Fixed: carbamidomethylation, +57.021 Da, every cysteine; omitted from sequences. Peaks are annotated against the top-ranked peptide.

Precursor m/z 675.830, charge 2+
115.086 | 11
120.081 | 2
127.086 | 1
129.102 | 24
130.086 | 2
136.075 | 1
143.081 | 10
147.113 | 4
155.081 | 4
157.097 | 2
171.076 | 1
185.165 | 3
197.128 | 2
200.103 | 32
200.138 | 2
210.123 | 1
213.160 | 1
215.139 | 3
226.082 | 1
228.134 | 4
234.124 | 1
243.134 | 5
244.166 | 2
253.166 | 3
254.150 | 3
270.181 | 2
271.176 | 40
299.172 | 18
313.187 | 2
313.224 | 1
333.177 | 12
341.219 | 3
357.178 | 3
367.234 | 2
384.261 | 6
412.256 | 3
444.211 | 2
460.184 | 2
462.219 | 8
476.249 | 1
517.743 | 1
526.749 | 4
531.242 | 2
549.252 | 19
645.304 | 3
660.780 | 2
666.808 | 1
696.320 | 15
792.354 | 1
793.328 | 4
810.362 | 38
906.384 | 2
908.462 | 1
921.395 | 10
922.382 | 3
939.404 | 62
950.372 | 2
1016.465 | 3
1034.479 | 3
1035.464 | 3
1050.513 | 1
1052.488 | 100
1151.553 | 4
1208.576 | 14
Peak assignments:
m/z 147.113: y1
m/z 333.177: y3
m/z 462.219: y4
m/z 549.252: y5
m/z 696.320: y6
m/z 810.362: y7
m/z 939.404: y8
m/z 1052.488: y9
m/z 526.749: y9++
m/z 1151.553: y10
m/z 1208.576: y11
m/z 143.081: b2
m/z 200.103: b3
m/z 299.172: b4
m/z 412.256: b5
m/z 129.102: y1-H2O
m/z 130.086: y1-NH3
m/z 444.211: y4-H2O
m/z 531.242: y5-H2O
m/z 792.354: y7-H2O
m/z 921.395: y8-H2O
m/z 922.382: y8-NH3
m/z 1034.479: y9-H2O
m/z 1035.464: y9-NH3
m/z 517.743: y9-H2O++
m/z 115.086: a2
m/z 271.176: a4
m/z 384.261: a5
m/z 157.097: internal GV
m/z 185.165: internal VL-CO
m/z 213.160: internal VL
m/z 215.139: internal LE-CO
m/z 228.134: internal AGV
m/z 243.134: internal LE
m/z 270.181: internal GVL
m/z 341.219: internal AGVL
m/z 357.178: internal LEN
m/z 120.081: imm. F
Possible identities: {"AAGVLENFSEGEK": "99%"}
Modified residues: none; Formula: C58H91N15O22; Calculated monoisotopic mass: 1349.6463 Da; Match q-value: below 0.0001; Source protein: NADH-ubiquinone reductase complex 1 MLRQ subunit (KIW84_053313, A0A9D4WUG1); Location: 46-58; Observed mass: 1349.645 Da

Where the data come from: The sample was sourced from Lathyrus oleraceus. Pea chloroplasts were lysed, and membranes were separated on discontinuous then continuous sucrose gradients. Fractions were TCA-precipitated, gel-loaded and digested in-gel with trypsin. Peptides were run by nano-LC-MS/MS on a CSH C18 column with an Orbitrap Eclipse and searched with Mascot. The sample: material: chloroplast membrane fraction; extract: sucrose gradient membrane fraction, in-gel tryptic digest. The protease used was trypsin. Spectrometer: Orbitrap Eclipse.